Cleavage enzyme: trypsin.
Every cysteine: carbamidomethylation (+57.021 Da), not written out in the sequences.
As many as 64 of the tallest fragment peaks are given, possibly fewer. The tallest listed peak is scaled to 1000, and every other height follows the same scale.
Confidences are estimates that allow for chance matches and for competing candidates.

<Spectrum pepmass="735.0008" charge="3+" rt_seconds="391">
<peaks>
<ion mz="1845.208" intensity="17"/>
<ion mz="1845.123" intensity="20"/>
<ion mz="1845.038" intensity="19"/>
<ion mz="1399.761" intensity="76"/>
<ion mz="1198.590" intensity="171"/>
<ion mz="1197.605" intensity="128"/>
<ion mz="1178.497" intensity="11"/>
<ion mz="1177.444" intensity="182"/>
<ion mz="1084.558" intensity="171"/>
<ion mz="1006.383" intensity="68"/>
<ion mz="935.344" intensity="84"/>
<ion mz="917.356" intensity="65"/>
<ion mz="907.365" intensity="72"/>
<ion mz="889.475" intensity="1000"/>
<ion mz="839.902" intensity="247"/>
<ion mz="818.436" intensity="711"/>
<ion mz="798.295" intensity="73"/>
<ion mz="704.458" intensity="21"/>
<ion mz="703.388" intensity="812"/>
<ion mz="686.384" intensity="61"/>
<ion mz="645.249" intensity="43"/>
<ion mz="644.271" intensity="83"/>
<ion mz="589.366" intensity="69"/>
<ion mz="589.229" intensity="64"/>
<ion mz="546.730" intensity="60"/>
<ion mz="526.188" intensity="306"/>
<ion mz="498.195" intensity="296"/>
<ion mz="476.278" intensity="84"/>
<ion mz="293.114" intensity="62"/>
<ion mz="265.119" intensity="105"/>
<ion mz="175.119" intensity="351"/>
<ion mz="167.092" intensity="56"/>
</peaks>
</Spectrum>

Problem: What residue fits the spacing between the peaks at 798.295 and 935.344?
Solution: Gap: 137.049 | Match: histidine (H) | Residue mass: 137.059

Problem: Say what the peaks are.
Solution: {"175.119": "y1", "476.278": "y4", "589.366": "y5", "818.436": "y7", "889.475": "y8", "1197.605": "y11", "526.188": "b5", "798.295": "b8", "935.344": "b9", "1006.383": "b10", "1177.444": "b12", "589.229": "b12^2", "686.384": "y6-17", "917.356": "b9-18", "498.195": "a5", "907.365": "a9"}

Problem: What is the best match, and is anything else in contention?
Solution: SGEDHTNGHANGHADNLSTLR, probability 99%